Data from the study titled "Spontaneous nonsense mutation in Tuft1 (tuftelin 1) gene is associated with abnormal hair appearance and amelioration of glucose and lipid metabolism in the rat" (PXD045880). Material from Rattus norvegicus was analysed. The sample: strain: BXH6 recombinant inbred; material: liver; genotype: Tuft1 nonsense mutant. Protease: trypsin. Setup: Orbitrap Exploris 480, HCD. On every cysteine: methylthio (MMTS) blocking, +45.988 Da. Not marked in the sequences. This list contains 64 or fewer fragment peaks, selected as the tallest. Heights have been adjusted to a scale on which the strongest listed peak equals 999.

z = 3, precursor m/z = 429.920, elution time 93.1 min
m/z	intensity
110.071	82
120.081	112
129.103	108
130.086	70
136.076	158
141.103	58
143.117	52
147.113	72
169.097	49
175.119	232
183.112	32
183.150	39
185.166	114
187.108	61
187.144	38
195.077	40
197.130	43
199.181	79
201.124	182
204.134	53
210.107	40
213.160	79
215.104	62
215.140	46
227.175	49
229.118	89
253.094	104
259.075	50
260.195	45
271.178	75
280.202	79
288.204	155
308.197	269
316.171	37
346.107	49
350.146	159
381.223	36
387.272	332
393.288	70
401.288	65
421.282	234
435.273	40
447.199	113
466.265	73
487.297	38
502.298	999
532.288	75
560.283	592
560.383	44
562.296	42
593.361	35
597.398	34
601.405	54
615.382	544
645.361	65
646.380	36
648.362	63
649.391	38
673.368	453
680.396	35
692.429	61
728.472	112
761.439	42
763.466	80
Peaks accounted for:
- y(1), 175.12
- y(2), 288.20
- y(3), 387.27
- y(4), 502.30
- y(5), 615.38
- y(5)^2+, 308.20
- y(6), 728.47
- y(7)^2+, 421.28
- b(2), 253.09
- b(3), 350.15
- b(4), 447.20
- b(5), 560.28
- b(6), 673.37
- y(2)-NH3, 271.18
- a(5), 532.29
- int. VL-CO, 185.17
- int. DV-CO, 187.11
- int. LL-CO, 199.18
- int. LD-CO, 201.12
- int. VL, 213.16
- int. DV, 215.10
- int. LL, 227.18
- int. LD, 229.12
- int. PPLLLD, 649.39
- H immonium, 110.07
Assignment: DHPPLLLDVLR (firm)
Molecular formula: C59H98N16O16
Theoretical neutral mass: 1286.7347 Da
Bonds covered: 9 of 10
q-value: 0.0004
Protein: Peroxisomal biogenesis factor 11 beta (Pex11b, Q4KM24)
Measured neutral mass: 1286.738 Da